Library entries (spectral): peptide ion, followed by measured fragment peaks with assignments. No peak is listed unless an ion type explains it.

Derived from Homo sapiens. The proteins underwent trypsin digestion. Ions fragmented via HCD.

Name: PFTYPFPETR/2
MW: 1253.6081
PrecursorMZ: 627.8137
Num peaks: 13
120.081 4 Imm-F
136.076 4 Imm-Y
175.119 7 y(1)
217.135 49 a(2)
245.130 36 b(2)
276.168 7 y(2)
328.166 12 b(3)-H2O
346.176 25 b(3)
491.233 9 b(4)-H2O
502.263 6 y(4)
746.383 100 y(6)
909.448 11 y(7)
1010.496 44 y(8)
Conf.: confident

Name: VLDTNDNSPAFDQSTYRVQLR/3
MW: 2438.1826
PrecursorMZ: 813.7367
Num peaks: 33
136.076 38 Imm-Y
175.119 18 y(1)
185.165 63 a(2)
213.160 30 b(2)
217.083 12 int DT
229.120 6 int LD
230.080 6 int ND
237.124 44 int TY-CO
247.108 31 int TY-H2O
265.119 24 int TY
328.188 17 b(3)
429.234 5 b(4)
575.821 33 y(9)^2+
633.336 11 y(10)^2+
706.869 7 y(11)^2+
707.371 8 y(11)^2+ isotope
790.917 75 y(13)^2+
791.418 81 y(13)^2+ isotope
834.430 35 y(14)^2+
882.941 7 y(15)-NH3^2+
883.441 10 y(15)-NH3^2+ isotope
891.452 46 y(15)^2+
891.953 57 y(15)^2+ isotope
940.457 7 y(16)-NH3^2+
948.966 37 y(16)^2+
1005.988 36 y(17)^2+
1047.998 8 y(18)-NH3^2+
1056.514 32 y(18)^2+
1105.024 9 y(19)-H2O^2+
1105.513 22 y(19)-NH3^2+
1114.024 65 y(19)^2+
1114.525 100 y(19)^2+ isotope
1170.572 6 y(20)^2+
Conf.: confident

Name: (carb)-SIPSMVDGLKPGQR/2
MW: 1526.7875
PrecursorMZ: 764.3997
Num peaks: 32
155.082 3 int PG
157.097 4 int PS-CO
167.082 6 int PS-H2O
175.119 11 y(1)
185.092 11 int PS
226.119 14 b(2)-H2O
244.129 5 b(2)
283.141 3 int PGQ
298.122 12 int PSM-H2O
316.133 12 int PSM
410.204 4 b(4)-H2O
415.201 9 int PSMV
428.211 3 b(4)
440.226 4 y(4)-NH3
457.253 53 y(4)
485.281 4 y(9)^2+
530.229 18 int PSMVD
541.246 4 b(5)-H2O
550.799 9 y(10)^2+
585.351 15 y(5)
594.316 8 y(11)^2+
633.836 7 y(12)-H2O^2+
642.841 100 y(12)^2+
698.438 4 y(6)
699.379 5 y(13)^2+
755.455 46 y(7)
755.892 5 prec-NH3^2+
870.481 35 y(8)
969.550 20 y(9)
1100.592 7 y(10)
1187.624 13 y(11)
1284.676 43 y(12)
Conf.: confident